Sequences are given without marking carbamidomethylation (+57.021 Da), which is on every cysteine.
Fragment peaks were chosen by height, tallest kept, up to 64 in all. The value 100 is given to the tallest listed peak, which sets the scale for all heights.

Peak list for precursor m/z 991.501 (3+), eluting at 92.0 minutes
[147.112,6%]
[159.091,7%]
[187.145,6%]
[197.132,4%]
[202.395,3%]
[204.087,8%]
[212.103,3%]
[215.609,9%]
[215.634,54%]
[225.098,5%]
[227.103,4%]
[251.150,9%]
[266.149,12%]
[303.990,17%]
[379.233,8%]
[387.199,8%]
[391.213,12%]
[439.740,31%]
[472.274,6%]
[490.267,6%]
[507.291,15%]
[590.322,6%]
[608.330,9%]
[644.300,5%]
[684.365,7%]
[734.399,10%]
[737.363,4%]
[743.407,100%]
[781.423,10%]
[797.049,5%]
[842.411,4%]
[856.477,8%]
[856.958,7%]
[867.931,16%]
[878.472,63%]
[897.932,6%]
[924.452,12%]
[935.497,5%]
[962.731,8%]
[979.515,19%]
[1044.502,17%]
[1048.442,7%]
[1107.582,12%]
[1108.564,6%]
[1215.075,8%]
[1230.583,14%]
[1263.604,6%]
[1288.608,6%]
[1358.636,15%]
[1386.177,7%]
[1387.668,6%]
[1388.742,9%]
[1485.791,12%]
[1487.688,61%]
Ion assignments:
- 159.091: immonium W
- 187.145: a2
- 197.132: b2-H2O
- 227.103: internal EP
- 266.149: internal PPA
- 379.233: internal PPAL
- 387.199: y3
- 391.213: y7++
- 439.740: y8++
- 490.267: y9++
- 507.291: internal PPALQ
- 644.300: b11++
- 684.365: y6
- 734.399: y14-H2O++
- 743.407: y14++
- 781.423: y7
- 878.472: y8
- 924.452: b17-H2O++
- 979.515: y9
- 1044.502: b9
- 1107.582: y10
- 1230.583: b10
- 1358.636: b12
- 1388.742: y13
- 1485.791: y14
- 1487.688: b13
Proposed peptide: TITEYAHDIWGAEPPALQTPPPSLPRD
Estimated probability: 90%
Mods: none; Chemical formula: C135H202N34O42; Calculated mass: 2971.4716 Da; Share of listed intensity explained: 66%; Cleavages seen: 12 of 26; From protein: Glycogen phosphorylase, brain form (PYGB, Q3B7M9); Organism: Bos taurus; Observed mass: 2971.481 Da

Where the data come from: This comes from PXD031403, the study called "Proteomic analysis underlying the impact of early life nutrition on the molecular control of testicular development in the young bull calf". Source species: Bos taurus. The sample: material: testes parenchyma. The protein sample was treated with trypsin for digestion. Spectra were recorded on Q Exactive using HCD fragmentation.